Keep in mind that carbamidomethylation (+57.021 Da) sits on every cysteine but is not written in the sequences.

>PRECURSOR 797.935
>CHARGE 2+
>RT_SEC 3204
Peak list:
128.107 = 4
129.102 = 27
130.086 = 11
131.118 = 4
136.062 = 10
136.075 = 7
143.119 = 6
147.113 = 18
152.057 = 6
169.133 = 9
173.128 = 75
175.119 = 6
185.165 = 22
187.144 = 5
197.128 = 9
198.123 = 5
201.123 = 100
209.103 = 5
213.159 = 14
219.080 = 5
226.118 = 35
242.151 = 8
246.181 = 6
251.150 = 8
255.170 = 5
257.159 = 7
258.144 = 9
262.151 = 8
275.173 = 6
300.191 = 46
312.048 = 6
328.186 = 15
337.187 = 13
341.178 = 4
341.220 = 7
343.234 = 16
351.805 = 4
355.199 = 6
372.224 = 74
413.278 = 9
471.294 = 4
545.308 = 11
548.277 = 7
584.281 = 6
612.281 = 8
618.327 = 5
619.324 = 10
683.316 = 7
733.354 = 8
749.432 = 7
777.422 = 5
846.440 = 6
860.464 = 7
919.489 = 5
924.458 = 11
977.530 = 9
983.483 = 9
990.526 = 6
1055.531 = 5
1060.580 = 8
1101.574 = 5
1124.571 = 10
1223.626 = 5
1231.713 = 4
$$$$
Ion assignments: 147.113 [y1] | 275.173 [y2] | 372.224 [y3] | 471.294 [y4] | 618.327 [y5] | 733.354 [y6] | 846.440 [y7] | 201.123 [b2] | 300.191 [b3] | 413.278 [b4] | 749.432 [b7] | 977.530 [b9] | 1124.571 [b10] | 129.102 [y1-H2O] | 130.086 [y1-NH3] | 257.159 [y2-H2O] | 258.144 [y2-NH3] | 355.199 [y3-NH3] | 1060.580 [b10-CH4SO] | 173.128 [a2] | 169.133 [int. VP-CO] | 185.165 [int. VL-CO] | 197.128 [int. VP] | 198.123 [int. PQ-CO] | 209.103 [int. AH] | 213.159 [int. VL] | 226.118 [int. PQ] | 242.151 [int. LQ] | 251.150 [int. HL] | 341.220 [int. VLQ]
Peptide call: TVVLQAHLDM[Oxidation]VPQK
Confidence: 0.99
Alternatives: none close
PTMs: oxidation on M10
Chemical formula: C70H119N19O21S
Backbone bonds with an ion: 10 of 13
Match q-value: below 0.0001
Protein: Cytosol non-specific dipeptidase (pepD, B4EUU6)
Location: 70-83
Organism: Proteus mirabilis
Measured neutral mass: 1593.855 Da
Order not shown by the fragments: T1-V2, Q5-H7

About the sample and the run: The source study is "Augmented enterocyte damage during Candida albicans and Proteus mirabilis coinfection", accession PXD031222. The study covers Candida albicans and Proteus mirabilis HI4320. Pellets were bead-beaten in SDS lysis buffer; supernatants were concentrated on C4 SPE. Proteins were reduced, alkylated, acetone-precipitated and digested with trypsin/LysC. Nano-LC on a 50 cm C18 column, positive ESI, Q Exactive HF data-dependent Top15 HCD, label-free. Recorded for this sample: strain: HI4320; medium: KBM cell culture medium; treatment: none (unconditioned medium); time: 5 h. Protease used: trypsin. The measurements were made on Q Exactive HF.